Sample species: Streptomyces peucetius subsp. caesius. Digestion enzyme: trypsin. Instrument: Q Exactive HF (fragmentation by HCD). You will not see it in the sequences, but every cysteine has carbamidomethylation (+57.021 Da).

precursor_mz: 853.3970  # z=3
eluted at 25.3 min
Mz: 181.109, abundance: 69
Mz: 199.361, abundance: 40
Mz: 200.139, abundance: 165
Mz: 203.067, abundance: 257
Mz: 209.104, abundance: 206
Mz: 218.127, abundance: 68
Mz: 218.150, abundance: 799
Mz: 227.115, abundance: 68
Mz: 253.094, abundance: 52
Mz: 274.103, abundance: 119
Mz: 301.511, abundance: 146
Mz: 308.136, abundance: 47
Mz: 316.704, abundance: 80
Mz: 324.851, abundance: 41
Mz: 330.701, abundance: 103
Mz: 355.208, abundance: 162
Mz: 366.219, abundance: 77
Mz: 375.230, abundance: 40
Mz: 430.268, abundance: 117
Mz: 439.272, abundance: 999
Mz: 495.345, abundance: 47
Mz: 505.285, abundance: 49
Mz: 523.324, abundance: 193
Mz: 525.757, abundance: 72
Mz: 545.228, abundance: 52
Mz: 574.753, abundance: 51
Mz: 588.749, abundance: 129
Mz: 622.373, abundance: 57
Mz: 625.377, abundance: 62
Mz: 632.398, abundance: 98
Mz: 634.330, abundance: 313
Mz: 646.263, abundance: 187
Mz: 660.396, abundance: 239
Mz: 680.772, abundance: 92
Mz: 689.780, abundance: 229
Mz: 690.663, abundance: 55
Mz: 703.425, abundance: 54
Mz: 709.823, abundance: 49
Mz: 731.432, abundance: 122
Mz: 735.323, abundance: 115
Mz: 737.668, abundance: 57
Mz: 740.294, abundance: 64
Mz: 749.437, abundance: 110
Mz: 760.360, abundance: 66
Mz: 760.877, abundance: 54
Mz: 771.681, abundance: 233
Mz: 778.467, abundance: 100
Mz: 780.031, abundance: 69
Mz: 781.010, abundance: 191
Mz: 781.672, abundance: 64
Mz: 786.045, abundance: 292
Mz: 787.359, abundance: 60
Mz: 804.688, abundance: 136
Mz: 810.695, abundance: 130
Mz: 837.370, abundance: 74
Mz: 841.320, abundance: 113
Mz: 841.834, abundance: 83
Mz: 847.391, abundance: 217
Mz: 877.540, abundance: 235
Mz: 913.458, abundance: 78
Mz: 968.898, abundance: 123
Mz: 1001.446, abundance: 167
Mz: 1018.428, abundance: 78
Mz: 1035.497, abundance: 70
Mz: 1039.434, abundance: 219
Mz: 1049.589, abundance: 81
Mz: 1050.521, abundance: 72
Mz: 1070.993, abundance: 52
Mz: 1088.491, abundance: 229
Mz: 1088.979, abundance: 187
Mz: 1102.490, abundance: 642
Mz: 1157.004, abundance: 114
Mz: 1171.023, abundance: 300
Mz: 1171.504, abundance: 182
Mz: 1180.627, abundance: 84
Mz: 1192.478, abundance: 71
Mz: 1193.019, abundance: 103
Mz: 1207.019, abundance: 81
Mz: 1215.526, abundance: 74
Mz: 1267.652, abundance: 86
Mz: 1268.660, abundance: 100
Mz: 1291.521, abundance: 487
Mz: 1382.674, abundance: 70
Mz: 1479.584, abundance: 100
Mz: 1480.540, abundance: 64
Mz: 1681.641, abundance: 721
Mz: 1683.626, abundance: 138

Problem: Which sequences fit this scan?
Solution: SDASEYRTEHDSMGDVRVPAHAK
Reliability: 99%

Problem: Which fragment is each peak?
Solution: 218.150 [y2 +AK], 355.208 [y3 +H], 622.373 [y6 +VPA], 778.467 [y7 +R], 877.540 [y8 +V], 439.272 [y8^2], 1049.589 [y10 +GD], 1180.627 [y11 +M], 1267.652 [y12 +S], 634.330 [y12^2], 1382.674 [y13 +D], 760.360 [y14^2 +H], 786.045 [y21^3], 203.067 [b2 +SD], 274.103 [b3 +A], 1039.434 [b9], 588.749 [b10^2 +H], 1291.521 [b11 +D], 646.263 [b11^2], 689.780 [b12^2 +S], 1681.641 [b15 +MGD], 841.320 [b15^2], 968.898 [b17^2 +VR], 1018.428 [b18^2 +V], 1102.490 [b20^2 +PA], 1171.023 [b21^2 +H], 200.139 [y2-H2O], 680.772 [b12-H2O^2], 847.391 [precursor-H2O^3], 181.109 [int(AH-CO)], 209.104 [int(AH)], 253.094 [int(HD)], 1268.660 [y12 M+1]